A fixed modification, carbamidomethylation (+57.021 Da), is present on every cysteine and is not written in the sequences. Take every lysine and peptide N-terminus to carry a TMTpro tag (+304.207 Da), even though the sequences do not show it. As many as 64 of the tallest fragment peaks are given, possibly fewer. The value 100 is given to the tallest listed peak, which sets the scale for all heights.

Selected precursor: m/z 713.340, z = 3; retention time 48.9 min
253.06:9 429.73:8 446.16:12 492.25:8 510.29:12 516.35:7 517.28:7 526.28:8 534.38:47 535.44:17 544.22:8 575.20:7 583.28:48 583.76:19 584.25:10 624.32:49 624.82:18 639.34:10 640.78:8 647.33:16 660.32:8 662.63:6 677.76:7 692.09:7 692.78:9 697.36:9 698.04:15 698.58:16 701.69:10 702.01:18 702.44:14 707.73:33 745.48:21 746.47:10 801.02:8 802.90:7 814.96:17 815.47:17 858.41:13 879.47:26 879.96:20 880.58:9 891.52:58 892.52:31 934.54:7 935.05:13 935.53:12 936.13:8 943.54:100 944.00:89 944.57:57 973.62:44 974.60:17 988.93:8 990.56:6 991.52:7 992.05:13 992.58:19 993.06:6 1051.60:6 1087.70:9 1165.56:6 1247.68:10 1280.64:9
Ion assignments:
m/z 253.06: y2
m/z 510.29: y4
m/z 647.33: y5
m/z 891.52: y7
m/z 446.16: y7^2
m/z 1051.60: y8
m/z 526.28: y8^2
m/z 1165.56: y9
m/z 583.28: y9^2
m/z 1280.64: y10
m/z 640.78: y10^2
m/z 697.36: y11^2
m/z 802.90: y13^2
m/z 534.38: b2
m/z 745.48: b4
m/z 973.62: b6
m/z 1087.70: b7
m/z 544.22: b7^2
m/z 1247.68: b8
m/z 624.32: b8^2
m/z 814.96: b11^2
m/z 879.47: b12^2
m/z 943.54: b13^2
m/z 992.05: b14^2
m/z 492.25: y4-H2O
m/z 516.35: b2-H2O
m/z 934.54: b13-H2O^2
m/z 707.73: precursor-H2O^3
m/z 535.44: b2+i
m/z 892.52: y7+i
m/z 974.60: b6+i
Assignment: TQPNLDNCPFHEQPH
ID confidence: 99%
Alternative assignments: none found
Modified residues: only the fixed ones | Monoisotopic mass: 2136.9972 Da | Termini: one end was not made by the enzyme

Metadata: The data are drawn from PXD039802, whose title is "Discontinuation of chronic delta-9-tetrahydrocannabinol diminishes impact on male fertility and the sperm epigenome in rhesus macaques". Taxonomy: Macaca mulatta. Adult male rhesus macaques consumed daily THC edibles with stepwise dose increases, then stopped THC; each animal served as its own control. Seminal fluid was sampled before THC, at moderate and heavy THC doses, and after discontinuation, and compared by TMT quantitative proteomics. Sample details: run type: fraction series; material: seminal fluid; mixed conditions: pre-THC, moderate THC, heavy THC and post-discontinuation samples plus pooled reference. Digest: trypsin. The spectra were recorded on Orbitrap Fusion. Fragment tolerance: 0.5 m/z.